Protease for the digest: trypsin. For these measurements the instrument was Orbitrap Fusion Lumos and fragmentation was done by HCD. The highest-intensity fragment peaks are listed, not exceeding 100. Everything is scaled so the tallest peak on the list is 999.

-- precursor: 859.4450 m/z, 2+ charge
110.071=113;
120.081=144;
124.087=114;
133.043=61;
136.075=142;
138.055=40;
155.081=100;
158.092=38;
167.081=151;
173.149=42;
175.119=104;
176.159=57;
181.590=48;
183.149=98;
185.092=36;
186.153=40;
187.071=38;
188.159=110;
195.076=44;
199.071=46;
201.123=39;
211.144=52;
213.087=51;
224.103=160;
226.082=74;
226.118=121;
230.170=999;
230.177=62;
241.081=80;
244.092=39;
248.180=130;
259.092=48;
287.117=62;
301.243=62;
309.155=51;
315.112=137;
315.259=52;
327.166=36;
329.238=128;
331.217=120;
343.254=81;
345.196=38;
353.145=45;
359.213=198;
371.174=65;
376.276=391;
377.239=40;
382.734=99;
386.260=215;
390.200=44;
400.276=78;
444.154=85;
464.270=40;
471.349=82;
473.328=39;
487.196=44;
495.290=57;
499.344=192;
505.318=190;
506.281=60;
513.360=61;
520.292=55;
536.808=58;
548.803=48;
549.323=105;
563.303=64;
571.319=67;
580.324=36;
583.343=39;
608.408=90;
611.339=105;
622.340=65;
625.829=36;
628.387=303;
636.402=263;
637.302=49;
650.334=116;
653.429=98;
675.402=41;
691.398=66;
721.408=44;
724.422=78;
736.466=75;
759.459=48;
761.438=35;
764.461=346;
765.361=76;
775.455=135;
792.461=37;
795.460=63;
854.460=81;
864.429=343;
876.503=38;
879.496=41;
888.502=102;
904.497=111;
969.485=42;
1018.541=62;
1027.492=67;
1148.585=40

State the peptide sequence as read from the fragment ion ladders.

Converting the precursor at m/z 859.4450 (2+) to neutral mass gives 1716.875 Da.

y ions: C-terminus first, starting mass water plus a proton (19.018):
y1 376.276: +357.258 = K(+229.16)
y2 505.318: +129.042 = E
y3 691.398: +186.080 = W
y4 854.460: +163.062 = Y
y5 969.485: +115.025 = D
How far from the last y ion to MH+? 748.40 = residues left unassigned

b series | from N-terminus | start H+ (1.007):
b1 359.213: +358.206 = E with the terminal +229.16
b2 506.281: +147.068 = F
b3 563.303: +57.022 = G
b4 650.334: +87.031 = S
b6 864.429: +214.095 = a gap that fits D + V (order open)
b7 1027.492: +163.063 = Y
Final b -> MH+ less water: 672.38 = residues left unassigned

From b 650.334, y 969.485 and the neutral mass: 99.07 = V

Sequence matched: (tmt)-EFGSVDYWEK(tmt) (theoretical mass 1716.876 Da).

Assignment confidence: very strong, 99%
Identified fragments: 120.081 (immonium F), 136.075 (immonium Y), 230.170 (cleaved tag), 331.217 (a1), 359.213 (b1), 376.276 (y1), 505.318 (y2), 506.281 (b2), 563.303 (b3), 622.340 (a4), 650.334 (b4), 691.398 (y3), 854.460 (y4), 864.429 (b6), 969.485 (y5), 1027.492 (b7)